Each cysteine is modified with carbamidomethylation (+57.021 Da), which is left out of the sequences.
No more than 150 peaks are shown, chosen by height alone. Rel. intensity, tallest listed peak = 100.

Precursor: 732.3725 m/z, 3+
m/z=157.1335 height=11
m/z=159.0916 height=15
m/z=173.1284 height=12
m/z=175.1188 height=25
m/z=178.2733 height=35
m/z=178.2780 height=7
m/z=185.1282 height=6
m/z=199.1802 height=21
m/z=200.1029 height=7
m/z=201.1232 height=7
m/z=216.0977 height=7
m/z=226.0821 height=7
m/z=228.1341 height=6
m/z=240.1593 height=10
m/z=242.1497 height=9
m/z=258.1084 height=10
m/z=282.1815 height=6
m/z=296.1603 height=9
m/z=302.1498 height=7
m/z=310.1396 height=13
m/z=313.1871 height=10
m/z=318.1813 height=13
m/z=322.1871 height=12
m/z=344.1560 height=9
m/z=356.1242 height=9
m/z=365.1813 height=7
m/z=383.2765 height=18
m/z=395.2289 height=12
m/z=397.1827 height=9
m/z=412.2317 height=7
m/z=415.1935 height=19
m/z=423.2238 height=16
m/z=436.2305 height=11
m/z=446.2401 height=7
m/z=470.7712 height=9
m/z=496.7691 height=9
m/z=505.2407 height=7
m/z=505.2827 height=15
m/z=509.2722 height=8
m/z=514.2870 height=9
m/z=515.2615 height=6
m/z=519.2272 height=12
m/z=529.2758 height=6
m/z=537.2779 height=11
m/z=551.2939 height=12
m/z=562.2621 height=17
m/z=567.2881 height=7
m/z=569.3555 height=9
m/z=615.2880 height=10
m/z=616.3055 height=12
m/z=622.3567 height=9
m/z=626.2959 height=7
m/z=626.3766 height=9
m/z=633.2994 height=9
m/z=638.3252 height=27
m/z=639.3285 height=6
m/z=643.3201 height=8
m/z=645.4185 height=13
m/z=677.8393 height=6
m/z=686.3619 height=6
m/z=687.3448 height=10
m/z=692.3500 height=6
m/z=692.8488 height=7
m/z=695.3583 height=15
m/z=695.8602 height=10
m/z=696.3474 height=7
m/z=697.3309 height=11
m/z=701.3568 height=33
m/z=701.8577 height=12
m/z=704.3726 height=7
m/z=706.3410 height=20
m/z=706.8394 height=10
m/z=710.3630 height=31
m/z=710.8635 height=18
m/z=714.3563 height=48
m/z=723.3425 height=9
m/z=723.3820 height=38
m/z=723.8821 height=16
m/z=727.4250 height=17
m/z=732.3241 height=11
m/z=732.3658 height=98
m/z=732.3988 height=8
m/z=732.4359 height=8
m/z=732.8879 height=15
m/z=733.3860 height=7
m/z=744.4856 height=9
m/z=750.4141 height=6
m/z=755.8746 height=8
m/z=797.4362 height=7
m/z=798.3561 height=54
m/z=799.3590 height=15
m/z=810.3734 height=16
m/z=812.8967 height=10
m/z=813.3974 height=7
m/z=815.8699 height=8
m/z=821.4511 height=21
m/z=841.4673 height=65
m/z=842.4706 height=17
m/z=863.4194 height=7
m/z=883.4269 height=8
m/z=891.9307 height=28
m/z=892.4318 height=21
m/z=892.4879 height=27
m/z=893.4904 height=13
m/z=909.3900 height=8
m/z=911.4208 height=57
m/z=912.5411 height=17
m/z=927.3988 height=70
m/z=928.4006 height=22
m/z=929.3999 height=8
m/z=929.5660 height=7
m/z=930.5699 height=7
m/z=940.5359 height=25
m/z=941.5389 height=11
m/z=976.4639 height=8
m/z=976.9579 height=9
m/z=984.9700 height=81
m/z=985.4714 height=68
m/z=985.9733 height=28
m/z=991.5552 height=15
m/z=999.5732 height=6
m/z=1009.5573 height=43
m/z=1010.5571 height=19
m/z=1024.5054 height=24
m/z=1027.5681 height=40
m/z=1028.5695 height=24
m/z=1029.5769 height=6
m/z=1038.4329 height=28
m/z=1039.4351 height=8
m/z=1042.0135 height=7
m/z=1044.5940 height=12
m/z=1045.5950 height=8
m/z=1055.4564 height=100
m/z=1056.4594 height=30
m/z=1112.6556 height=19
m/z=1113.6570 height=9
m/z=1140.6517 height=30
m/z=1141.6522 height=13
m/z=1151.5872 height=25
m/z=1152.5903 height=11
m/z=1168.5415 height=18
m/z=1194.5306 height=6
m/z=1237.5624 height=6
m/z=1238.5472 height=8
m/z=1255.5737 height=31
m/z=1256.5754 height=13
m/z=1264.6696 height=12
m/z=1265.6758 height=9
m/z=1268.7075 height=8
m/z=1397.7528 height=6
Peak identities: 175.1188 is y1+ | 322.1871 is y2+ | 436.2305 is y3+ | 537.2779 is y4+ | 638.3252 is y5+ | 798.3561 is y6+ | 927.3988 is y7+ | 1055.4564 is y8+ | 1168.5415 is y9+ | 1255.5737 is y10+ | 383.2765 is b3+ | 569.3555 is b4+ | 626.3766 is b5+ | 727.4250 is b6+ | 841.4673 is b7+ | 940.5359 is b8+ | 470.7712 is b8++ | 1027.5681 is b9+ | 514.2870 is b9++ | 1140.6517 is b10+ | 1268.7075 is b11+ | 1397.7528 is b12+ | 909.3900 is y7-H2O+ | 1038.4329 is y8-NH3+ | 519.2272 is y8-H2O++ | 1237.5624 is y10-H2O+ | 1238.5472 is y10-NH3+ | 412.2317 is b7-H2O++ | 1009.5573 is b9-H2O+ | 505.2827 is b9-H2O++ | 912.5411 is a8+ | 999.5732 is a9+ | 1112.6556 is a10+ | 173.1284 is internal SI-CO | 201.1232 is internal SI | 216.0977 is internal TN | 242.1497 is internal IQ | 258.1084 is internal QE | 159.0916 is W immonium | 639.3285 is y5+ isotope | 799.3590 is y6+ isotope | 842.4706 is b7+ isotope | 928.4006 is y7+ isotope | 929.3999 is y7+ 2nd isotope | 941.5389 is b8+ isotope | 1010.5571 is b9-H2O+ isotope | 1028.5695 is b9+ isotope | 1029.5769 is b9+ 2nd isotope | 1039.4351 is y8-NH3+ isotope | 1056.4594 is y8+ isotope | 1113.6570 is a10+ isotope | 1141.6522 is b10+ isotope | 1256.5754 is y10+ isotope
Likeliest peptide: RIIWGTNVSIQECTTNFR (near certain, 99%)
Mods: only the fixed ones
Chemical formula: C95H151N29O29S
Theoretical neutral mass: 2194.0953 Da
Explained intensity: 42%
Backbone bonds with an ion: 15 of 17
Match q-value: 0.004
Protein: DNA replication licensing factor MCM4 (MCM4, P30665)
Precursor neutral mass: 2194.096 Da
Specificity: one end was not made by the enzyme
Order not shown by the fragments: R1-I3

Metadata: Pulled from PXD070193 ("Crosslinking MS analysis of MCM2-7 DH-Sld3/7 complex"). Origin (species): Saccharomyces cerevisiae. Digestion was done with trypsin. MS/MS acquired on Orbitrap Fusion Lumos.